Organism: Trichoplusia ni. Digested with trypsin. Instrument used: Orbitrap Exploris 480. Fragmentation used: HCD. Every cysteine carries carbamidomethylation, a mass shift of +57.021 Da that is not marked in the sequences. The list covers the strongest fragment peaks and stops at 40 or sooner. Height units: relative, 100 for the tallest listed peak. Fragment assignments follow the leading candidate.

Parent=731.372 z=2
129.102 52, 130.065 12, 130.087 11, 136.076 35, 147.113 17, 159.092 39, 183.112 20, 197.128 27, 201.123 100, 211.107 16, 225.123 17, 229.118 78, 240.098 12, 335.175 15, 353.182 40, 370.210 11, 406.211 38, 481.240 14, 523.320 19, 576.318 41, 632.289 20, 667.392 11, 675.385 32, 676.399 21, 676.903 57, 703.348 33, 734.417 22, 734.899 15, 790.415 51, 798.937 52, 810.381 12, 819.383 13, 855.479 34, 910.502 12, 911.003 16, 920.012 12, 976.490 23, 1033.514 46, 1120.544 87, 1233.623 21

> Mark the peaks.
147.113  y1+
335.175  y3+
406.211  y4+
576.318  y6+
675.385  y7+
790.415  y8+
976.490  y9+
1033.514  y10+
1120.544  y11+
1233.623  y12+
229.118  b2+
129.102  y1-H2O+
130.087  y1-NH3+
211.107  b2-H2O+
201.123  a2+
159.092  immonium W

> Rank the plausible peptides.
EVISGWDVGIAGMK
Certainty: 99%

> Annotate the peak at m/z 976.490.
The identity of the m/z 976.490 peak is y9+: the last 9 residues (WDVGIAGMK), charge 1+.

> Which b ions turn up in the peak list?
b2.